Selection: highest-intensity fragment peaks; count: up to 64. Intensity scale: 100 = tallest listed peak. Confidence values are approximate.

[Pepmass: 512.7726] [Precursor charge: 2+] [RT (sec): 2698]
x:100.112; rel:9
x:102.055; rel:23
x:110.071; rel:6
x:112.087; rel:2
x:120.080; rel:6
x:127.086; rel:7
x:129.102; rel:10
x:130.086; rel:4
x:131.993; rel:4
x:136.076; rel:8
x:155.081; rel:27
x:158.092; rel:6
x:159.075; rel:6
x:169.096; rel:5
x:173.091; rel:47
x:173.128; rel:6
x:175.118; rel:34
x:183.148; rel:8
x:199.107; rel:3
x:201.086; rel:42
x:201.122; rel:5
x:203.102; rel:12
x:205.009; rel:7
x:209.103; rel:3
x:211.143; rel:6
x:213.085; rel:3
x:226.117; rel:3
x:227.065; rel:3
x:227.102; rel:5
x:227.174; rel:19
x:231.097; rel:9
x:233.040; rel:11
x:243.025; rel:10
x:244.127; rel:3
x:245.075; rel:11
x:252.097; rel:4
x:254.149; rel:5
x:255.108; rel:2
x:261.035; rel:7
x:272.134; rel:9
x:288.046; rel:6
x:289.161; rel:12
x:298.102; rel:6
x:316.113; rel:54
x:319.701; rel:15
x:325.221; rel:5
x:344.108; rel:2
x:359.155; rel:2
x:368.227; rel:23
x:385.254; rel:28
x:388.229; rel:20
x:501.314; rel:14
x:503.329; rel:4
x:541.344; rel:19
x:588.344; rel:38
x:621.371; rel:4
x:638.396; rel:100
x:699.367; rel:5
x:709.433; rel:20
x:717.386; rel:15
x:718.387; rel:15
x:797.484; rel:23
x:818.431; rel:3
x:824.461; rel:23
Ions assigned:
175.118: y1 +R
385.254: y3 +PL
541.344: y5 +GV
638.396: y6 +P
319.701: y6^2
709.433: y7 +A
824.461: y8 +D
201.086: b2 +AE
316.113: b3 +D
158.092: y1-NH3
368.227: y3-NH3
621.371: y6-NH3
298.102: b3-H2O
173.091: a2
127.086: int(PG-CO)
155.081: int(PG)
169.096: int(AP)
183.148: int(PL-CO)
211.143: int(PL)
226.117: int(APG)
227.065: int(ED-H2O)
245.075: int(ED)
254.149: int(PGV)
102.055: imm(E)
112.087: imm(R-NH3)
Sequences that fit:
  AEDAPGVPLR (99%)
Monoisotopic mass: 1023.5349 Da; Share of listed intensity explained: 61%; Bond coverage: 6 of 9; From protein: Mucin-5AC (MUC5AC, P98088); Protein positions: 1431-1440; Species: Homo sapiens; Precursor neutral mass: 1023.531 Da; Stretches of unproven order: A1-E2, G6-V7, P8-L9

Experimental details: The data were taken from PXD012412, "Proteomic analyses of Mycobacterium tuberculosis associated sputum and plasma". Species in the dataset: Mycobacterium tuberculosis and Homo sapiens. Sample conditions: extract: FASP tryptic digest. The peptides come from proteins digested with trypsin. The fragmentation method was HCD, and the measurements were made on Q Exactive.